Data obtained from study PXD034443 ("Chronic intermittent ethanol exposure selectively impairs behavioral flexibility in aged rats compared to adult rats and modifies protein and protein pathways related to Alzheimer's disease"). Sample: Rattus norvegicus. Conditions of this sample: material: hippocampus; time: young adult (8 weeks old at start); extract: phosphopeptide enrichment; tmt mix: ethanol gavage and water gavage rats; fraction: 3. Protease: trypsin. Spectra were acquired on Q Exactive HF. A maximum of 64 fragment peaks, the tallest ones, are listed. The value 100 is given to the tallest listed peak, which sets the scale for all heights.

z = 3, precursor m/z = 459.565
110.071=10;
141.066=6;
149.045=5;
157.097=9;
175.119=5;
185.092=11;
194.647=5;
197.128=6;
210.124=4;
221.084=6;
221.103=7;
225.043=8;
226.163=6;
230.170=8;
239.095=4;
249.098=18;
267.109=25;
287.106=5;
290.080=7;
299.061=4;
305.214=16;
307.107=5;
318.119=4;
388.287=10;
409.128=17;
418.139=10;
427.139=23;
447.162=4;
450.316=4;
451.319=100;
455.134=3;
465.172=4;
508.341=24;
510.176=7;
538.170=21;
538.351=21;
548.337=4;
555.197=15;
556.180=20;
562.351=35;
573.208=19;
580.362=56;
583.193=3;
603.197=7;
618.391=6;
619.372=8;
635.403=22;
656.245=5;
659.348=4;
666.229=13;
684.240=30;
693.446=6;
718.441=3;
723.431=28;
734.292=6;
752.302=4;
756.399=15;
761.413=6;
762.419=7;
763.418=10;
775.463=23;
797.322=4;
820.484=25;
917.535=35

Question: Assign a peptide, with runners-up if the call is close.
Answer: EHC[Carbamidomethyl]EQLEK[TMTpro]
Confidence: firm, 99%

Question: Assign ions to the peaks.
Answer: imm H = 110.071, y1 2+ = 226.163, b2-H2O = 249.098, b2 = 267.109, internal-C[Carbamidomethyl]E = 290.080, intact tag = 305.214, b3-H2O = 409.128, internal-C[Carbamidomethyl]EQ = 418.139, b3 = 427.139, y1 = 451.319, b4-H2O = 538.170, internal-HC[Carbamidomethyl]EQ = 555.197, b4 = 556.180, y2-H2O = 562.351, y2 = 580.362, a5 = 656.245, b5-H2O = 666.229, b5 = 684.240, y3 = 693.446, b6 = 797.322

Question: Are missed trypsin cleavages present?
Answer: None.

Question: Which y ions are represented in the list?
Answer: y1, y2 and y3.

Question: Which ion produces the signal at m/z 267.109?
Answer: The signal at m/z 267.109 is annotated b2: the first 2 residues (EH), charge 1+.